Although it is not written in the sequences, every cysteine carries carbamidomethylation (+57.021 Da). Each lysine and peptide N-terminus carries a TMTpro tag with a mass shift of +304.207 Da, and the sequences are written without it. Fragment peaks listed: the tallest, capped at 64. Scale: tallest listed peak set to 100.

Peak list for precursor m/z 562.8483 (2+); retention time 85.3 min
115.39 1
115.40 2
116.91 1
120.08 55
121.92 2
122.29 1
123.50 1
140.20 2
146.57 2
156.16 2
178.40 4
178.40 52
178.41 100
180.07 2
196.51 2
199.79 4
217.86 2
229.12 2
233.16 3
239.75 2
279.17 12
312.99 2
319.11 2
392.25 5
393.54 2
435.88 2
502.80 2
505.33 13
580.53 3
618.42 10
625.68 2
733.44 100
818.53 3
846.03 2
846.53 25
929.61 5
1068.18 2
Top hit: SLLDLFL
Estimated probability: 70%
Next best: SILDLFL [5%]
I/L variants: identical fragment masses.
Observed mass: 1123.682 Da
Annotation for the first candidate: y2 (279.17); b1 (392.25); b2 (505.33); b3 (618.42); b4 (733.44); b5 (846.53); a5 (818.53); internal LD (229.12); immonium F (120.08)

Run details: The sample comes from Homo sapiens. Recorded for this sample: strain: HCT116; material: cell lysate; extract: soluble fraction after 48-58 °C heat gradient; multiplexed treatments: water control, O-acetyl-ADP-ribose, ADP-ribose, nicotinamide, NAD, AMP (1 mM each). The peptides come from proteins digested with trypsin. Fragmentation was carried out by HCD, with Orbitrap Fusion Lumos as the instrument.